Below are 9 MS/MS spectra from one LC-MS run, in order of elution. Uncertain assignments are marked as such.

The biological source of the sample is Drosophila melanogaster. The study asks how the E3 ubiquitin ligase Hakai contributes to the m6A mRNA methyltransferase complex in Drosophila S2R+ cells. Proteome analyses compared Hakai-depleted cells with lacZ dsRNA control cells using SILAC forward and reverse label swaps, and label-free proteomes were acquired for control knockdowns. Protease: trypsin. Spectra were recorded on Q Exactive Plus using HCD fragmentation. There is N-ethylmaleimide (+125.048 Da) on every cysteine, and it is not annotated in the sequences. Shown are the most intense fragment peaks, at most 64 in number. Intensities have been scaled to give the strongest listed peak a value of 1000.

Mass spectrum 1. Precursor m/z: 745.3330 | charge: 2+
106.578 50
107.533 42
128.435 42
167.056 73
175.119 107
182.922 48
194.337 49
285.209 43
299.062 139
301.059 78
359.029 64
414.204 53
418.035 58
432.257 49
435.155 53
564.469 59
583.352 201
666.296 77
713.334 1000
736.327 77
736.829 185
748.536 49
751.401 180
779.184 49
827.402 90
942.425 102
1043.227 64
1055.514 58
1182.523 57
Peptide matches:
* SAM(ox)ELDHEEKER | 99%
Matched intensity: 52%
Fragment matches:
y1 +R	175.119
y3 +KE	432.257
y6 +HEE	827.402
y6(2+)	414.204
y7 +D	942.425
y8 +L	1055.514
y10(2+) +M(ox)E	666.296
b4	435.155
precursor-64(2+)	713.334
precursor-18(2+)	736.327

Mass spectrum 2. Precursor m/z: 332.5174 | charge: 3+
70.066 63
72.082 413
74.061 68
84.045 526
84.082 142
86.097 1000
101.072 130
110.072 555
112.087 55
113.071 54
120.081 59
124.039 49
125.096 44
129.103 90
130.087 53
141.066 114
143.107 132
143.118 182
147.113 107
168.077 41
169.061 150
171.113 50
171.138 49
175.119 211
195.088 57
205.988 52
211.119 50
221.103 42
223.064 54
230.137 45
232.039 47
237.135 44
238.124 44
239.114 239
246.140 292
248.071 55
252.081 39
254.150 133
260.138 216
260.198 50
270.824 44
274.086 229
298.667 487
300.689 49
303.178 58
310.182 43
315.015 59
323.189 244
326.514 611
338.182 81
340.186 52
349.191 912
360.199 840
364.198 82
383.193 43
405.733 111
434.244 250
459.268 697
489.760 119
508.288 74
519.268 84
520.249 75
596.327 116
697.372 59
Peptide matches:
* QGITHVGQR | 99%
Matched intensity: 76%
Protein match: Ergic53, isoform A (ergic53, Q9V3A8)
Species: Drosophila melanogaster
Fragment matches:
y1 +R	175.119
y2 +Q	303.178
y3 +G	360.199
y4 +V	459.268
y4(2+)	230.137
y5 +H	596.327
y5(2+)	298.667
y6 +T	697.372
y6(2+)	349.191
y7(2+) +I	405.733
y7(3+)	270.824
y8(2+) +G	434.244
y6-18(2+)	340.186
b2-18	168.077
b2-17	169.061
b4-17	383.193
b5-18	519.268
b5-17	520.249
b5-18(2+)	260.138
b7-18(2+)	338.182
a1	101.072
precursor-18(3+)	326.514
internal GI-28	143.118
internal GI	171.113
internal TH-28	211.119
internal TH-18	221.103
internal HV	237.135
internal TH	239.114
imm(V)	72.082
imm(T)	74.061
imm(Q-17)	84.045
imm(L/I)	86.097
imm(H)	110.072
imm(R-17)	112.087

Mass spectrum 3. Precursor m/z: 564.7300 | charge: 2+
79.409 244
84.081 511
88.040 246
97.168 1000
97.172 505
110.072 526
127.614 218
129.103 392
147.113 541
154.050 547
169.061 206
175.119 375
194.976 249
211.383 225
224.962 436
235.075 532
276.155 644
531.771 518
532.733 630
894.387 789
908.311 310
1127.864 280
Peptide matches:
* SM(ox)ENM(ox)LDEK | 90%
Matched intensity: 43%
Protein match: CIN85 and CD2AP related, isoform J (cindr, A0A0B4KI34)
Species: Drosophila melanogaster
Fragment matches:
y1 +K	147.113
y2 +E	276.155
y7	894.387
b2 +SM(ox)	235.075
y1-18	129.103
precursor-64(2+)	532.733
imm(K-17)	84.081
imm(D)	88.040

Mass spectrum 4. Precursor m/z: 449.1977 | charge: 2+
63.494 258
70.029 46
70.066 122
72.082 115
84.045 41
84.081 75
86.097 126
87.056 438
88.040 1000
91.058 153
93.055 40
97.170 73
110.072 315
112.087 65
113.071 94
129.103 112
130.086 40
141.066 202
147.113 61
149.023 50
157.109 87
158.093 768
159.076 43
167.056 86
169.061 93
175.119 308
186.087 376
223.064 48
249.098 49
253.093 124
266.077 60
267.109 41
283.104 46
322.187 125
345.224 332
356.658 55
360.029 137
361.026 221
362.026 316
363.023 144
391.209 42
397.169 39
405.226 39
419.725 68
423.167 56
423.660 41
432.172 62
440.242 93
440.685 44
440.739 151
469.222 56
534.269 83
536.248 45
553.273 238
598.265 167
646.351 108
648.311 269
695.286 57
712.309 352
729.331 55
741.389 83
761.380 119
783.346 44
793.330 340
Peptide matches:
* NANEM(ox)FR | 99%
Matched intensity: 37%
Protein match: Dynein heavy chain, cytoplasmic (Dhc64C, P37276)
Species: Drosophila melanogaster
Fragment matches:
y1 +R	175.119
y2 +F	322.187
y3 +M(ox)	469.222
y4 +E	598.265
y5 +N	712.309
y5(2+)	356.658
y6 +A	783.346
b2 +NA	186.087
y1-18	157.109
y3-64	405.226
y4-64	534.269
y5-64	648.311
y5-17	695.286
b2-17	169.061
b3-17	283.104
a1	87.056
a2	158.093
precursor-17(2+)	440.685
imm(E-18)	84.045
imm(R-17)	112.087

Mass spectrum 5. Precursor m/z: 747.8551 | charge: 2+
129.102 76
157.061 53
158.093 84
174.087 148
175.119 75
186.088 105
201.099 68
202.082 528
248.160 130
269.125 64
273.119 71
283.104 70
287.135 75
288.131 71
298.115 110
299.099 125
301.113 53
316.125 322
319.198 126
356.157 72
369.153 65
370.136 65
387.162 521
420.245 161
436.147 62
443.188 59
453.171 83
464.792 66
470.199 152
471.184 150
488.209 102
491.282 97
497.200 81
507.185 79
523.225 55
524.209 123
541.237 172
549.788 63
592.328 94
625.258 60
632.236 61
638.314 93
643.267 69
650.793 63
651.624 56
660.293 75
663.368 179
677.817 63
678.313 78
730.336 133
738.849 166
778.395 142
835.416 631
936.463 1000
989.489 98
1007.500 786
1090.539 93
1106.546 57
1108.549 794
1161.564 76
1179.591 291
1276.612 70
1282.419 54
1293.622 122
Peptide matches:
* NSNATATGDATATATK | 99%
Matched intensity: 83%
Protein match: Protein clueless (clu, A1ZAB5)
Species: Drosophila melanogaster
Fragment matches:
y2 +TK	248.160
y3 +A	319.198
y4 +T	420.245
y5 +A	491.282
y6 +T	592.328
y7 +A	663.368
y8 +D	778.395
y9 +G	835.416
y10 +T	936.463
y11 +A	1007.500
y12 +T	1108.549
y13 +A	1179.591
y14 +N	1293.622
b2 +NS	202.082
b3 +N	316.125
b4 +A	387.162
b5 +T	488.209
b7 +AT	660.293
y1-18	129.102
y11-18	989.489
y12-18	1090.539
y13-18	1161.564
y14-17	1276.612
y14-18(2+)	638.314
b3-18	298.115
b3-17	299.099
b4-18	369.153
b4-17	370.136
b5-18	470.199
b5-17	471.184
b6-18	541.237
b7-17	643.267
a2	174.087
a3	288.131
precursor-18(2+)	738.849
internal NA-28	158.093
internal NA	186.088
internal NAT-18	269.125
internal SNA	273.119
internal NAT	287.135

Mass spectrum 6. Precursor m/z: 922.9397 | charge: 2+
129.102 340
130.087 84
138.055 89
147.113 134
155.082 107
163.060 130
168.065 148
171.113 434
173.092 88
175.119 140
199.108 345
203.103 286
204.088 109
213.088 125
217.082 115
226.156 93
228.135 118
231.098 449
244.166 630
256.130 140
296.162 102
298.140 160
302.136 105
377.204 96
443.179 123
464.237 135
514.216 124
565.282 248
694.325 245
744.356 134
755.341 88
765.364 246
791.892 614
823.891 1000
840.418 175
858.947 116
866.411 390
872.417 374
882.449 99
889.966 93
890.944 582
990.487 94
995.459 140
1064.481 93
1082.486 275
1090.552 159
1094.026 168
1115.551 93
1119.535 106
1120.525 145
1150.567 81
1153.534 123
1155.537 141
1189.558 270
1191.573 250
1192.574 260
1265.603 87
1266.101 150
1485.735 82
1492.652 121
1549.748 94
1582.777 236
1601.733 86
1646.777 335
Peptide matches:
* TPPPSM(ox)GAPM(ox)DLSSSLPK | 90%
Matched intensity: 46%
Protein match: Kismet, isoform C (kis, B7Z002)
Species: Drosophila melanogaster
Fragment matches:
y1 +K	147.113
y2 +P	244.166
y10	1090.552
y15	1549.748
y16 +P	1646.777
y16(2+)	823.891
y17(2+) +P	872.417
b2 +TP	199.108
b3 +P	296.162
b8	755.341
b16	1601.733
y1-18	129.102
y1-17	130.087
y2-18	226.156
y15-64	1485.735
y16-64	1582.777
y16-64(2+)	791.892
y17-64(2+)	840.418
a2	171.113
precursor-64(2+)	890.944

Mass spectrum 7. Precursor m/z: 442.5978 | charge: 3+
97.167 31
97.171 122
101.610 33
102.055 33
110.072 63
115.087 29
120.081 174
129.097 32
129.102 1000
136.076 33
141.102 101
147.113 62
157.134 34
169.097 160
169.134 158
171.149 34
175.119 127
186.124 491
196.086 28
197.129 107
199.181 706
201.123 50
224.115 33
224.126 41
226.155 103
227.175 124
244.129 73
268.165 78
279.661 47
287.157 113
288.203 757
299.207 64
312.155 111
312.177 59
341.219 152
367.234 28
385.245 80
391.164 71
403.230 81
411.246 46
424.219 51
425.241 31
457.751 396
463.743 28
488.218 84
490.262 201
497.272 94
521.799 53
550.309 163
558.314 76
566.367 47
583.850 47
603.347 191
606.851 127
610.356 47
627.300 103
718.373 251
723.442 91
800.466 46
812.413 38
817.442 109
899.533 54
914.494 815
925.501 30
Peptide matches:
* LLGKPVDLSDLR | 99%
Matched intensity: 61%
Protein match: HECT and RLD domain containing E3 ubiquitin ligase 4, isoform C (Herc4, E8NHA2)
Species: Drosophila melanogaster
Fragment matches:
y1 +R	175.119
y2 +L	288.203
y3 +D	403.230
y4 +S	490.262
y5 +L	603.347
y6 +D	718.373
y7 +V	817.442
y8 +P	914.494
y8(2+)	457.751
y9(2+) +K	521.799
y10(2+) +G	550.309
y11(2+) +L	606.851
b2 +LL	227.175
b7	723.442
a2	199.181
internal PV-28	169.134
internal GK	186.124
internal PV	197.129
internal LS	201.123
internal KP	226.155
internal LGK	299.207
internal PVD	312.155
internal PVDL	425.241
internal PVDLSD	627.300

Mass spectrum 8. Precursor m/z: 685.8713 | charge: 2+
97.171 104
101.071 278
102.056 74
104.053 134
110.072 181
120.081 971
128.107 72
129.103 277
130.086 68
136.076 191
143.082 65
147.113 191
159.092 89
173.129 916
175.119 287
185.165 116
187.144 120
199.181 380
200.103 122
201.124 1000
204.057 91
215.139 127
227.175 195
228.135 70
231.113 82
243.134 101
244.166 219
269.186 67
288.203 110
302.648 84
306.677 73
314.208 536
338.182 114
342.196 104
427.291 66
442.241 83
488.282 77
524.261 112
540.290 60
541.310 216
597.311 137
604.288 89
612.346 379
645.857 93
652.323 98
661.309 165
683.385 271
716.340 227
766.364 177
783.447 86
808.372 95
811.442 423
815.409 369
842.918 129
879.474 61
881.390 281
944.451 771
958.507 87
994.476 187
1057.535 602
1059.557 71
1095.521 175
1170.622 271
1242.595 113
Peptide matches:
* SIIIEVCNNIK | 99%
Matched intensity: 40%
Protein match: Protein unc-13 homolog 4B (stac, Q9VBY8)
Species: Drosophila melanogaster
Fragment matches:
y1 +K	147.113
y4 +NNI	488.282
y5 +C	716.340
y6 +V	815.409
y7 +E	944.451
y8 +I	1057.535
y9 +I	1170.622
b2 +SI	201.124
b3 +I	314.208
b4 +I	427.291
y1-18	129.103
y1-17	130.086
a2	173.129
imm(E)	102.056
Another precursor seems to contribute: RGDLVAAQFTLDNQWYR, charge 3, m/z 685.01; its peaks: y1 175.119, y2 338.182, b4 442.241, y3 524.261, b5 541.310, b6 612.346, y4 652.323, b7 683.385, y5 766.364, b8 811.442, y6 881.390, b9 958.507, y7 994.476, b10 1059.557, y8 1095.521, y9 1242.595

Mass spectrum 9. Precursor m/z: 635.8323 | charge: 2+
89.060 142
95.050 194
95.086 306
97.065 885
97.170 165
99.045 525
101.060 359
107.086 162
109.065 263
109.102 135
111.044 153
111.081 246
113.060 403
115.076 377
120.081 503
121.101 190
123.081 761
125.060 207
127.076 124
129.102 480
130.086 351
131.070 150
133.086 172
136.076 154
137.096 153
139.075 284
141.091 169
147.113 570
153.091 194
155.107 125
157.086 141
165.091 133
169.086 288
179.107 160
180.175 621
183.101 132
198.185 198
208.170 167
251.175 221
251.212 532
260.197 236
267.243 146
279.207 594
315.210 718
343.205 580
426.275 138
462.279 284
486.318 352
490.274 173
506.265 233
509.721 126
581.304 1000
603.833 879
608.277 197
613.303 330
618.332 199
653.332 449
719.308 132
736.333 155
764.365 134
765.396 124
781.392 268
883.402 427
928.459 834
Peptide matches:
* (ac)-MYKKTAYAPR | 35%
Fragment matches:
y3 +APR	343.205
y4 +Y	506.265
b6	765.396
b7 +Y	928.459
imm(Y)	136.076